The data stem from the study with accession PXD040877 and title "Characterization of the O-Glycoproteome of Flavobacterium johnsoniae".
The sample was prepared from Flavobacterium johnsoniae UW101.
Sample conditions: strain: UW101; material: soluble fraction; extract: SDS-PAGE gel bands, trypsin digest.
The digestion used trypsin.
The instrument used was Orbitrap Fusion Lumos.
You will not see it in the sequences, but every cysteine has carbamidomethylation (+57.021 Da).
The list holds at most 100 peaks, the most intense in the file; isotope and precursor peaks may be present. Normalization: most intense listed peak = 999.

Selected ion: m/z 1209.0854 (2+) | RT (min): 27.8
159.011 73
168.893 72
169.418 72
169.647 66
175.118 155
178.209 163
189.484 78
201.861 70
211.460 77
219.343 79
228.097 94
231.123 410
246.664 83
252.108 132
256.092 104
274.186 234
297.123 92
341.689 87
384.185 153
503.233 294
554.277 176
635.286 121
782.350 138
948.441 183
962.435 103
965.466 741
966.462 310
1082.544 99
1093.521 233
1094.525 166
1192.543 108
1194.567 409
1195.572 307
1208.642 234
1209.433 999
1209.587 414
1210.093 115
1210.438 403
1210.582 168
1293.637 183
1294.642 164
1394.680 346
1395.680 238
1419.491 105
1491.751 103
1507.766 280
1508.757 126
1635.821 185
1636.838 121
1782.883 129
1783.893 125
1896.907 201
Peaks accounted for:
y1: 175.118
y4: 554.277
y7: 965.466
y9: 1093.521
y10: 1194.567
y11: 1293.637
y12: 1394.680
y13: 1507.766
y14: 1635.821
y15: 1782.883
b2: 256.092
b3: 384.185
b5: 635.286
b6: 782.350
y7-17: 948.441
b4-18: 503.233
a2: 228.097
HN internal: 252.108
y7 M+1: 966.462
y9 M+1: 1094.525
y10 M+1: 1195.572
y11 M+1: 1294.642
y12 M+1: 1395.680
y13 M+1: 1508.757
y14 M+1: 1636.838
y15 M+1: 1783.893
Leading candidate: (+26.02)-NDKHNFQLTVTGAPQWHNQR (confidence 0.90)
Theoretical neutral mass: 2416.1785 Da
Bond coverage: 12 of 19
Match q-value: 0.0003
Protein: SusC-like TonB-dependent receptor (Fjoh_0736, A5FLZ8)
Measured neutral mass: 2416.156 Da
Residues whose order the peaks leave open: N1-D2, H4-N5, G12-A13, P14-W16, H17-Q19